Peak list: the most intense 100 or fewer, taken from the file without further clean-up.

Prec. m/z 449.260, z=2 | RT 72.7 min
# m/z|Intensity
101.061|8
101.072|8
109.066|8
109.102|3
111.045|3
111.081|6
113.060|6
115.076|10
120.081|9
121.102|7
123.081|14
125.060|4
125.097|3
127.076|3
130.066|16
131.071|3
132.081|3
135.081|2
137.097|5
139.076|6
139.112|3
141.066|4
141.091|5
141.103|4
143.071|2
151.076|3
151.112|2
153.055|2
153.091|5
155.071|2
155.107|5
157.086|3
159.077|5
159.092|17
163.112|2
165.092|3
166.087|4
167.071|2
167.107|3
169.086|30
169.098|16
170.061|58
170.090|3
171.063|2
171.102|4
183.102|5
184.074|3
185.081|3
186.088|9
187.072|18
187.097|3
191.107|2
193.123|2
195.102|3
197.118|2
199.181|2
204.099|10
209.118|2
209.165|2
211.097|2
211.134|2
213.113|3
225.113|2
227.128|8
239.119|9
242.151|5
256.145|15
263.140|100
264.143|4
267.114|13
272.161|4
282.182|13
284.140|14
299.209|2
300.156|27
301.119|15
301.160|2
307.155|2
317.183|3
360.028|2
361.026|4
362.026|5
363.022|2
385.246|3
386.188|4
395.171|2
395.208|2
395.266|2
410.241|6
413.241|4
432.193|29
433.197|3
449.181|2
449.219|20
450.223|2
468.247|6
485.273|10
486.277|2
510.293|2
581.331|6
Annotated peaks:
* 101.07 = Q immonium
* 159.08 = a_2
* 186.09 = y_2-H2O
* 187.07 = b_2
* 204.10 = y_2
* 272.16 = a_3
* 300.16 = b_3
* 301.16 = b_3 iso1
* 317.18 = y_3
* 385.25 = a_4
* 413.24 = b_4
* 468.25 = y_5-NH3
* 485.27 = y_5
* 486.28 = y_5 iso1
* 510.29 = b_5
* 581.33 = b_6
Possible peptides:
* ADLLPALQG | good
Molecular formula: C40H68N10O13
Monoisotopic mass: 896.4967 Da
Intensity explained: 16%
Bond coverage: 6 of 8
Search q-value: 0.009
Organism: Mus musculus
Stretches of unproven order: A1-D2, Q8-G9

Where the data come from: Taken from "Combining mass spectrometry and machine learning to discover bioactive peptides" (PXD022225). Sample source (organism): Mus musculus. Recorded for this sample: material: brain; strain: C57BL/KS; genotype: Lepr db/+; health: lean control; time: age 15 weeks. Data were acquired on peptides that had not been treated with a protease. Fragmentation mode: HCD.